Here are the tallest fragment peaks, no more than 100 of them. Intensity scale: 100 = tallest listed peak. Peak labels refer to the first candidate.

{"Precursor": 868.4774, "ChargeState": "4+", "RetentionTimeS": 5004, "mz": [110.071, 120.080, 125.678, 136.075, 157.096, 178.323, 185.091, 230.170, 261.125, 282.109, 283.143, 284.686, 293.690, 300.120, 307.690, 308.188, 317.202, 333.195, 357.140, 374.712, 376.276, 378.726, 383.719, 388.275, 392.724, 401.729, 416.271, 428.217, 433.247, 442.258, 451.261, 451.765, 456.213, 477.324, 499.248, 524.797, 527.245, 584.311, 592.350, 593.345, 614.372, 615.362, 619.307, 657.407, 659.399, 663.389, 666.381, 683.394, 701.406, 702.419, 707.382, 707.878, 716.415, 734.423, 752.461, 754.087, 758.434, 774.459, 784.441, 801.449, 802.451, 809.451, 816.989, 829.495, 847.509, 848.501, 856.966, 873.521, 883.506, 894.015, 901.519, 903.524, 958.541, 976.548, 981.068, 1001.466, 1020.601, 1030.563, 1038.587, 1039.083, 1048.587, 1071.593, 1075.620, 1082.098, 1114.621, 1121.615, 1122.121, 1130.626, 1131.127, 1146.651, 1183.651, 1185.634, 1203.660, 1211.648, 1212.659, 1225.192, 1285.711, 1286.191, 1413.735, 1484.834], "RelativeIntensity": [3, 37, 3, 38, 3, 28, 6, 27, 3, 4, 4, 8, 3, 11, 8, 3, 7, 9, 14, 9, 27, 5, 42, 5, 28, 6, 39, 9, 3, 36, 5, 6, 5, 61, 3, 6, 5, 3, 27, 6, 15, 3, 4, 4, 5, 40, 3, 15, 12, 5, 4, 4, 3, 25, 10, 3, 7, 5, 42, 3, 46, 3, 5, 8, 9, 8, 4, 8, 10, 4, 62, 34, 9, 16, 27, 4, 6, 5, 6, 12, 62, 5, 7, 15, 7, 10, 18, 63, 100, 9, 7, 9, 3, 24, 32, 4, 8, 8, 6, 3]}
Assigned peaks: 120.080 -> imm(F), 136.075 -> imm(Y), 157.096 -> internal GV, 185.091 -> internal PS, 230.170 -> cleaved tag, 261.125 -> internal YP, 282.109 -> internal PSD-H2O, 300.120 -> internal PSD, 317.202 -> b(1), 357.140 -> internal PSDG, 376.276 -> y(1), 388.275 -> a(2), 416.271 -> b(2), 477.324 -> y(2), 527.245 -> internal PSDGVA, 592.350 -> y(3), 614.372 -> b(4), 663.389 -> y(4), 683.394 -> b(5)-H2O, 701.406 -> b(5), 716.415 -> y(5)-H2O, 734.423 -> y(5), 752.461 -> y(10)^2, 754.087 -> y(18)^3, 774.459 -> a(6), 784.441 -> b(6)-H2O, 802.451 -> b(6), 816.989 -> y(11)^2, 829.495 -> y(6)-H2O, 847.509 -> y(6), 873.521 -> a(7), 883.506 -> b(7)-H2O, 894.015 -> y(13)-H2O^2, 901.519 -> b(7), 958.541 -> y(7)-H2O, 976.548 -> y(7), 981.068 -> y(15)^2, 1038.587 -> y(16)^2, 1039.083 -> y(16)^2 isotope, 1048.587 -> b(8), 1075.620 -> y(8), 1082.098 -> y(17)^2, 1121.615 -> y(18)-H2O^2, 1122.121 -> y(18)-NH3^2, 1130.626 -> y(18)^2, 1131.127 -> y(18)^2 isotope, 1146.651 -> y(9), 1183.651 -> a(9), 1211.648 -> b(9), 1212.659 -> b(9) isotope
Peptide matches:
#1 (+229.16)-SVPTSTVFYPSDGVATEK(+229.16)AVELAAN(+0.98)TK(+229.16): confident
Modified residues: a TMT 6/10/11-plex tag on the N-terminus, a TMT 6/10/11-plex tag on K18, deamidation on N25 and a TMT 6/10/11-plex tag on K27; Error: +0.1 ppm; Cleavages seen: 22 of 26; From protein: Transketolase (TKT, P29401); Taxon: Homo sapiens; Neutral mass: 3469.880 Da

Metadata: Taxon: Homo sapiens. Sample details: material: cultured cells. Protease for the digest: trypsin. Instrument = Orbitrap Fusion Lumos; fragmentation = HCD.